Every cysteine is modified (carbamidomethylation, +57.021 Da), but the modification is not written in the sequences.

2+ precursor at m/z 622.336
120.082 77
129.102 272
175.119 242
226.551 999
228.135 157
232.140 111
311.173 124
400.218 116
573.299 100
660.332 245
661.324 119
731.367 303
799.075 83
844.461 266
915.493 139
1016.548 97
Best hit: INTALASPEATR
Assignment confidence: 0.99
Alternative assignments: none close
Modified residues: none; Explained intensity: 52%; Cleavages seen: 7 of 11; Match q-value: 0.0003; Neutral mass: 1242.657 Da
Assignments: 175.119 [y1 +R]; 573.299 [y5]; 660.332 [y6 +S]; 731.367 [y7 +A]; 844.461 [y8 +L]; 915.493 [y9 +A]; 1016.548 [y10 +T]; 228.135 [b2 +IN]; 400.218 [b4 +TA]; 311.173 [b3-H2O]

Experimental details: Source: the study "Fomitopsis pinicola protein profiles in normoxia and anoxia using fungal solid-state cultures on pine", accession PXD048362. Sample origin: Fomitopsis pinicola. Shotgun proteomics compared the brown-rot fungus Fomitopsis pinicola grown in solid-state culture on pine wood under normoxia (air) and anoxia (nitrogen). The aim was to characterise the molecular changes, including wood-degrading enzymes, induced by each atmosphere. Proteins were proteolysed with trypsin. Spectrometer: Orbitrap Exploris 480.